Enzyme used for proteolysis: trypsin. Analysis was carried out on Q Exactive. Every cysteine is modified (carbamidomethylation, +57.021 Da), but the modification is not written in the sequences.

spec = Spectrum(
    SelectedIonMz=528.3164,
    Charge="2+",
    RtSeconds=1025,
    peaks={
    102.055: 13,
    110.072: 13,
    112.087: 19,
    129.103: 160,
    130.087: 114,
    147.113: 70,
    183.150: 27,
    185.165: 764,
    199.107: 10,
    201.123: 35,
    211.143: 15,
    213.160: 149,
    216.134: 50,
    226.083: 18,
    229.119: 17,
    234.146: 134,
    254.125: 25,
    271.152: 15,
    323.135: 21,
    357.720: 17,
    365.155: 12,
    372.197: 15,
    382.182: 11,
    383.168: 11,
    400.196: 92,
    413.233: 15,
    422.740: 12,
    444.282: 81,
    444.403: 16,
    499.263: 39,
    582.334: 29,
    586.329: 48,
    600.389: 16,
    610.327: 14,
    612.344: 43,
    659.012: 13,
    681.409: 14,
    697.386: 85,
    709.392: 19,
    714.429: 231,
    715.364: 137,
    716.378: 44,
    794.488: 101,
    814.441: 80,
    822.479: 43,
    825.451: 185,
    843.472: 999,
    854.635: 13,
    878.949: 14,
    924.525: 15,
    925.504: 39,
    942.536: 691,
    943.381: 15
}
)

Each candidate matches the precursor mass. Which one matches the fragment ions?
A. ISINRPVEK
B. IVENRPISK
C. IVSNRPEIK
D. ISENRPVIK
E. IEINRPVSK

B fits best. Number of matched b and y ions: 4 for A, 12 for B, 4 for C, 3 for D and 4 for E.

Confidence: 99%
Peaks accounted for: 102.055: immonium E; 112.087: immonium R-NH3; 129.103: y1-H2O; 130.087: y1-NH3; 147.113: y1; 183.150: internal PI-CO; 185.165: a2; 201.123: internal IS; 211.143: internal PI; 213.160: b2; 216.134: y2-H2O; 229.119: internal VE; 234.146: y2; 271.152: internal NR; 357.720: y6++; 382.182: internal ENR-H2O; 400.196: internal ENR; 413.233: y7-H2O++; 444.282: y4; 499.263: internal VENR; 600.389: y5; 612.344: b5; 681.409: a6; 709.392: b6; 714.429: y6; 794.488: a7; 822.479: b7; 825.451: y7-H2O; 843.472: y7; 924.525: y8-H2O; 925.504: y8-NH3; 942.536: y8